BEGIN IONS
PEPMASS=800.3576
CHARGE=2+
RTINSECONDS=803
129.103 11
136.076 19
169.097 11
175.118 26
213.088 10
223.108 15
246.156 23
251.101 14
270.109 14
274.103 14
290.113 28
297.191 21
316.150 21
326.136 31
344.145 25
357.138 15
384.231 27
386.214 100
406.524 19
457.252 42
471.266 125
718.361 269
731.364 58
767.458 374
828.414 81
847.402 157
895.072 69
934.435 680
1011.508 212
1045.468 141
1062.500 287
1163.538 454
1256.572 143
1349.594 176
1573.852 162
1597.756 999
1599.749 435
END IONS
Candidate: YSGETQSEGGFAPNR
Chance of being right: 0.99
Other candidates: none in contention
Mods: none
Formula: C67H98N20O26
Calculated mass: 1598.6961 Da
Intensity explained: 46%
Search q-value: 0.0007
Neutral mass: 1598.701 Da
Specificity: one end was not made by the enzyme
Order not shown by the fragments: Y1-S2, G3-E4, G9-F11, P13-N14
Explained peaks:
ion	m/z
imm Y	136.076
internal-AP	169.097
y1	175.118
a2	223.108
b2	251.101
internal-SGE	274.103
b3-H2O	290.113
y3	386.214
y4	457.252
y7	718.361
y8	847.402
y9	934.435
y10-NH3	1045.468
y10	1062.500
y11	1163.538
y13	1349.594

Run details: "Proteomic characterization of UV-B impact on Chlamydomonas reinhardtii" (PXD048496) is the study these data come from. Derived from Chlamydomonas reinhardtii. Experimental condition: material: cells, membrane-enriched pellet; treatment: control (UV-B blocked); time: 16 h; medium: High Salt Medium. Proteolysis: trypsin. The instrument was Q Exactive HF.